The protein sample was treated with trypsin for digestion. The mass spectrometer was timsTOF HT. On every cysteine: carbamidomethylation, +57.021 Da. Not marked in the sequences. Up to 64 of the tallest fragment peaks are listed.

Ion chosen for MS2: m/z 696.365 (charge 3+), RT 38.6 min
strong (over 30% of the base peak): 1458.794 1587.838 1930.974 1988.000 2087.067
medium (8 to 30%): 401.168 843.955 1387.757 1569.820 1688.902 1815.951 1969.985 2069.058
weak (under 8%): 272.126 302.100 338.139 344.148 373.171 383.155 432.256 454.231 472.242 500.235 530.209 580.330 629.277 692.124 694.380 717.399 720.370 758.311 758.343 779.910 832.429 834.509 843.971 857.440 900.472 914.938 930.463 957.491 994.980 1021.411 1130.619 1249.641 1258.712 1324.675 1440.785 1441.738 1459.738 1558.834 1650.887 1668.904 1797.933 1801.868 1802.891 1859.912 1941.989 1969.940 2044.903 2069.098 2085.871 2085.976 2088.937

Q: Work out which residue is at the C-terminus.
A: Lysine, i.e. K.

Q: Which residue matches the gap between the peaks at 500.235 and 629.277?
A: A residue mass of 129.043, that of glutamate (E), matches the observed gap of 129.042.

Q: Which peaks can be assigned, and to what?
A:
  432.26 y3
  717.40 y5
  832.43 y6
  580.33 y9++
  1258.71 y10
  1387.76 y11
  694.38 y11++
  1458.79 y12
  1587.84 y13
  843.96 y14++
  1815.95 y15
  1930.97 y16
  1988.00 y17
  272.13 b3
  401.17 b4
  500.24 b5
  629.28 b6
  1440.79 y12-H2O
  1569.82 y13-H2O
  1668.90 y14-H2O
  1797.93 y15-H2O
  1969.99 y17-H2O
  383.16 b4-H2O
  373.17 a4
  472.24 a5
  2087.07 precursor
  302.10 internal GDE
  344.15 internal DEV

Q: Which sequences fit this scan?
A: VGDEVEAEVLTLDREERK
Est. probability: 99%

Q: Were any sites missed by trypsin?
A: Missed sites: 2, after R14 and R17.